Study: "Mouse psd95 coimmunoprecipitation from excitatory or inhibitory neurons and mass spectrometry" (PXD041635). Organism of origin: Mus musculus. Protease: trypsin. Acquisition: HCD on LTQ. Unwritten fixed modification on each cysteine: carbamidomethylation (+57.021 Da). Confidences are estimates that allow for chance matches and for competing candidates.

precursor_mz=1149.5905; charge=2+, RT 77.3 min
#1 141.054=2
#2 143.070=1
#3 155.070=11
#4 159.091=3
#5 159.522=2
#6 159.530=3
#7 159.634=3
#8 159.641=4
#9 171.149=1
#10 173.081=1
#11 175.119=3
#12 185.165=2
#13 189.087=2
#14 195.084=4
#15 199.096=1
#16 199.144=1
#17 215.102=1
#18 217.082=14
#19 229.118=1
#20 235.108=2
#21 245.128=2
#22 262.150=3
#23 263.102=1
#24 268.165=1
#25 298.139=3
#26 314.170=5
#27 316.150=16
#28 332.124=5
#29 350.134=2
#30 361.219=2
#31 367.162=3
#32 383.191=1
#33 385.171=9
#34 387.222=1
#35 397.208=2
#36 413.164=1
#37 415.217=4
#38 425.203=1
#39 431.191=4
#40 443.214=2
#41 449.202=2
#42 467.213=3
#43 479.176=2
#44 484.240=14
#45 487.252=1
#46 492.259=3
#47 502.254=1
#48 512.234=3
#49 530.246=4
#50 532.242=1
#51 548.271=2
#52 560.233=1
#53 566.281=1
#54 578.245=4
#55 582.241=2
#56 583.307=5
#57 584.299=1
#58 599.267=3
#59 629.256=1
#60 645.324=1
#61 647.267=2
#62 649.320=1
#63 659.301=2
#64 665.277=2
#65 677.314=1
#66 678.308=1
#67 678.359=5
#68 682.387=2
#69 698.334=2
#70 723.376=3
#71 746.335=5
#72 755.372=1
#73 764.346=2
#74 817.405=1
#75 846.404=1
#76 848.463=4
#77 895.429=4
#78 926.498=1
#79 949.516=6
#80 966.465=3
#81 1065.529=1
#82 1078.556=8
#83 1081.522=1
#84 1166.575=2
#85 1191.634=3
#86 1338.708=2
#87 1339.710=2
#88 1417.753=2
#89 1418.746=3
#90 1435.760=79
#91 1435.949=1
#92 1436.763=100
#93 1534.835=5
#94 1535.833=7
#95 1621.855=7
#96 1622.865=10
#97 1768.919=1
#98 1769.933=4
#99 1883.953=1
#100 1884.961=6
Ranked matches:
1. SEVVDFSVPFIETGISVMVSR (prob. 0.99)
Modifications: none; Monoisotopic mass: 2297.1613 Da; Backbone bonds with an ion: 17 of 20; Observed mass: 2297.166 Da; Stretches of unproven order: S1-E2, G14-I15, S16-V17
Ion assignments: 171.15 -> internal VV-CO; 175.12 -> y1; 189.09 -> a2; 199.14 -> internal VV; 215.10 -> internal VD; 217.08 -> b2; 229.12 -> internal EV; 235.11 -> internal FS; 245.13 -> internal PF; 262.15 -> y2; 263.10 -> internal DF; 298.14 -> b3-H2O; 314.17 -> internal VVD; 316.15 -> b3; 332.12 -> internal DFS-H2O; 350.13 -> internal DFS; 361.22 -> y3; 387.22 -> a4; 397.21 -> b4-H2O; 415.22 -> b4; 443.21 -> internal EVVD; 449.20 -> internal VDFS; 487.25 -> internal PFIE; 492.26 -> y4; 502.25 -> a5; 512.23 -> b5-H2O; 530.25 -> b5; 645.32 -> internal PFIETG; 649.32 -> a6; 659.30 -> b6-H2O; 677.31 -> b6; 678.36 -> y6; 746.34 -> b7-H2O; 764.35 -> b7; 848.46 -> y8; 949.52 -> y9; 1078.56 -> y10; 1191.63 -> y11; 1338.71 -> y12; 1339.71 -> y12+i; 1417.75 -> y13-H2O; 1418.75 -> y13-H2O+i; 1435.76 -> y13; 1436.76 -> y13+i; 1534.84 -> y14; 1535.83 -> y14+i; 1621.86 -> y15; 1622.87 -> y15+i; 1768.92 -> y16; 1883.95 -> y17